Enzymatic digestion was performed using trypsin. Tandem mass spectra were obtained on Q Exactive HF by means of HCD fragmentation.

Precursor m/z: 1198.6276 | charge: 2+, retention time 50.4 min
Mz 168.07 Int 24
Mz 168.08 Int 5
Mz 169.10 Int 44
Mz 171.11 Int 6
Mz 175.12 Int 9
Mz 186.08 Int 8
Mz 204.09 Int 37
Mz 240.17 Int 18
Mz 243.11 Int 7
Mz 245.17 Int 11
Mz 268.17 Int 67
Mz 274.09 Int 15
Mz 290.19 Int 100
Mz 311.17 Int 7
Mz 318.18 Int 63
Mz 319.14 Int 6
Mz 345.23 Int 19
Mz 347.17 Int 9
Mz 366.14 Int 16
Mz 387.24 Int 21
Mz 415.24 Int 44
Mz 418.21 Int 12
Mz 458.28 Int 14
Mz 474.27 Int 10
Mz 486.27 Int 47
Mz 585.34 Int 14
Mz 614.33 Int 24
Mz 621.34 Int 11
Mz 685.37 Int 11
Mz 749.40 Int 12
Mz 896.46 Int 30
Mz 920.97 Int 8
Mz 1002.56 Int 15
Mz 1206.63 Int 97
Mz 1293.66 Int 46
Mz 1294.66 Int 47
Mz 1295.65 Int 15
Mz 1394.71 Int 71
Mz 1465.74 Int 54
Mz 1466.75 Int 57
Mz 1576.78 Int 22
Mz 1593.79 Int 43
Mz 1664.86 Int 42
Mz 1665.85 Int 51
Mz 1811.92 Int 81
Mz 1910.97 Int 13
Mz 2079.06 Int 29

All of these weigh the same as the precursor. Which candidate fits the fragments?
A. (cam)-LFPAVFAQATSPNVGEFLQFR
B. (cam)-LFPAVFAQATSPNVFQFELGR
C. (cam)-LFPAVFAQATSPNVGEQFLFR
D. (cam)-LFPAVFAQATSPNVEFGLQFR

Best fit: B
b and y ion matches: 17 for A, 21 for B, 17 for C and 17 for D.

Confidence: fairly confident, 90%
Ions assigned: [(169.10, "internal PA"), (171.11, "b(1)"), (175.12, "y(1)"), (268.17, "internal PAV"), (290.19, "a(2)"), (311.17, "internal PNV"), (318.18, "b(2)"), (345.23, "y(3)"), (347.17, "internal FAQ"), (387.24, "a(3)"), (415.24, "b(3)"), (418.21, "internal FAQA"), (458.28, "a(4)"), (474.27, "y(4)"), (486.27, "b(4)"), (585.34, "b(5)"), (614.33, "internal PAVFAQ"), (621.34, "y(5)"), (749.40, "y(6)"), (896.46, "y(7)"), (1002.56, "b(9)"), (1206.63, "y(10)"), (1293.66, "y(11)"), (1294.66, "y(11) M+1"), (1394.71, "y(12)"), (1465.74, "y(13)"), (1466.75, "y(13) M+1"), (1576.78, "y(14)-NH3"), (1593.79, "y(14)"), (1664.86, "y(15)"), (1665.85, "y(15) M+1"), (1811.92, "y(16)"), (1910.97, "y(17)"), (2079.06, "y(19)")]